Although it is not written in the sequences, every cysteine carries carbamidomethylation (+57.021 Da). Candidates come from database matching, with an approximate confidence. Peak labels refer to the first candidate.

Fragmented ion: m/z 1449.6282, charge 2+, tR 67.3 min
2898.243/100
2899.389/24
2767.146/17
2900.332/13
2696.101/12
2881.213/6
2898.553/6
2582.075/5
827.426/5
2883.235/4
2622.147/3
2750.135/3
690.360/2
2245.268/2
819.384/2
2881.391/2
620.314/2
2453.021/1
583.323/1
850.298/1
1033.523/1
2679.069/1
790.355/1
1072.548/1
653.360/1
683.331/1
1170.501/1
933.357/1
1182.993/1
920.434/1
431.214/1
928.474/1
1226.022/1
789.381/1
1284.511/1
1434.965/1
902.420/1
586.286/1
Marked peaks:
  690.360 y6
  819.384 y7
  850.298 b7
  902.420 y8-H2O
  920.434 y8
  933.357 b15++
  1033.523 y9
  1226.022 b20++
  2582.075 b21
  2622.147 y22
  2679.069 b22-NH3
  2696.101 b22
  2750.135 b23-NH3
  2767.146 b23
  2898.243 precursor
Call: FEEDDDVQNVYHNMEITEELMNAL (90%)
Formula: C123H184N30O47S2
Calculated monoisotopic mass: 2897.2372 Da
Share of listed intensity explained: 65%
Cleavages seen: 10 of 23
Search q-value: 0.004
Neutral mass: 2897.242 Da
Order taken from the database: F1-E2, E3-V7, Q8-E15, E19-L20

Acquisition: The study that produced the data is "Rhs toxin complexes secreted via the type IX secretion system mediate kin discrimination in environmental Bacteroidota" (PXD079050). Organism: Chryseobacterium nematophagum. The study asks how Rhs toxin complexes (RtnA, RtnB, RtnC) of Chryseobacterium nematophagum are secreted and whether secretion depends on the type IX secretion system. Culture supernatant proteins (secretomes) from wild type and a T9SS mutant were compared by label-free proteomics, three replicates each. Recorded for this sample: material: culture supernatant (secreted proteins); time: overnight culture; extract: TCA precipitation. The proteins were cleaved with trypsin. The experiment used timsTOF HT as its mass spectrometer.